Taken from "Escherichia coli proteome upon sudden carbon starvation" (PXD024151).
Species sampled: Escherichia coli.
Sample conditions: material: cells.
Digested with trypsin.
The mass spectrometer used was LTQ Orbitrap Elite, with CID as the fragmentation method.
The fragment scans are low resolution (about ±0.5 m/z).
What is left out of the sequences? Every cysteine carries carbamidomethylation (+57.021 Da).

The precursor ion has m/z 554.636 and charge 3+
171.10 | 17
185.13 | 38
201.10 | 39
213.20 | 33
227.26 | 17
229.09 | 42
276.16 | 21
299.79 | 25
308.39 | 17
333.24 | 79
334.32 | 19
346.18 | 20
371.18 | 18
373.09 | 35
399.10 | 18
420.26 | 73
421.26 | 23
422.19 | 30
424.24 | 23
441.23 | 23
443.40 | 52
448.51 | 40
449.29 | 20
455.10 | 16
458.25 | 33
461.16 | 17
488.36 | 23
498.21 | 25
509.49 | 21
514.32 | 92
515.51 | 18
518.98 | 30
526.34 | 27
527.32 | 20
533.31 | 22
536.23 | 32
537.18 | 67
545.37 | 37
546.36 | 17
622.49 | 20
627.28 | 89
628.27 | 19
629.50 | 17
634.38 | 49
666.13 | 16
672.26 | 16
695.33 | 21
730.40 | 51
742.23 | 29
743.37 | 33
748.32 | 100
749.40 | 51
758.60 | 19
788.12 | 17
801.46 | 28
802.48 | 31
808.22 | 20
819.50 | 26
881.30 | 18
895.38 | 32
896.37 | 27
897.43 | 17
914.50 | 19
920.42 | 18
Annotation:
333.24  y3 +SVK
420.26  y4 +S
533.31  y5 +I
634.38  y6 +T
748.32  y7 +N
819.50  y8 +A
920.42  y9 +T
461.16  y9++
443.40  b4
514.32  b5 +A
627.28  b6 +L
742.23  b7 +D
422.19  b8++ +T
914.50  b9 +A
758.60  b15++
421.26  y4 iso1
515.51  b5 iso1
628.27  b6 iso1
749.40  y7 iso1
Peptide candidates:
#1 RTNAALDTANTISSVK, high, 99%
Protein match: Chaperone protein HscA (hscA, P0A6Z2)
Position in protein: 71-86
Protein's organism: Escherichia coli
Cleavage: one end was not made by the enzyme
Order taken from the database: R1-A4, S14-V15